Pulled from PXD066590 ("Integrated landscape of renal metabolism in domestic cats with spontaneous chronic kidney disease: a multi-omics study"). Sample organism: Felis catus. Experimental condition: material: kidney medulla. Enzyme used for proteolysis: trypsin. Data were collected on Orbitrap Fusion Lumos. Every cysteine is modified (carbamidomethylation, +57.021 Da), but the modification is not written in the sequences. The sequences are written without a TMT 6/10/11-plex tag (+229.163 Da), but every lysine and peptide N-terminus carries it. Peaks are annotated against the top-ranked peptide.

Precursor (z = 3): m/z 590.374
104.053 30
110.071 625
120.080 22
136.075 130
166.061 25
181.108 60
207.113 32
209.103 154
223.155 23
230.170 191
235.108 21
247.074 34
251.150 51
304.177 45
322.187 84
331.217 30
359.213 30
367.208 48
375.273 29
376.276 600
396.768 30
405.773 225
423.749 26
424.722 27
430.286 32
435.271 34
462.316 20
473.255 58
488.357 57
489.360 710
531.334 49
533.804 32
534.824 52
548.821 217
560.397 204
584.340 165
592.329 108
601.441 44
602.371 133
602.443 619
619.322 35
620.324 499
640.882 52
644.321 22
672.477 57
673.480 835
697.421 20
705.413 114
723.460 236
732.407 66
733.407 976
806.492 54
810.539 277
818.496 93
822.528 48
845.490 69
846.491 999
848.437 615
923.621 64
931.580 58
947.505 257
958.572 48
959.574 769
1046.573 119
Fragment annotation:
y1: 376.276
y2: 489.360
y3: 602.443
y4: 673.480
y5: 810.539
y5++: 405.773
y6: 923.621
y6++: 462.316
b1: 359.213
b3: 473.255
b4: 620.324
b5: 733.407
b6: 846.491
b7: 959.574
b8++: 548.821
b9++: 584.340
b10++: 640.882
b11++: 697.421
a1: 331.217
a4: 592.329
a5: 705.413
a6: 818.496
a7: 931.580
int(HA-CO): 181.108
int(HA): 209.103
int(LH-CO): 223.155
int(LH): 251.150
int(LHA): 322.187
int(LLHA): 435.271
H immonium: 110.071
F immonium: 120.080
whole tag: 230.170
Putative peptide: EGGFLLLHALLK
Reliability: 0.99
Theoretical neutral mass: 1768.1017 Da; Explained intensity: 76%; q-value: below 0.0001; Protein: Fatty acid synthase (FASN, A0ABI7YDG3); Measured neutral mass: 1768.100 Da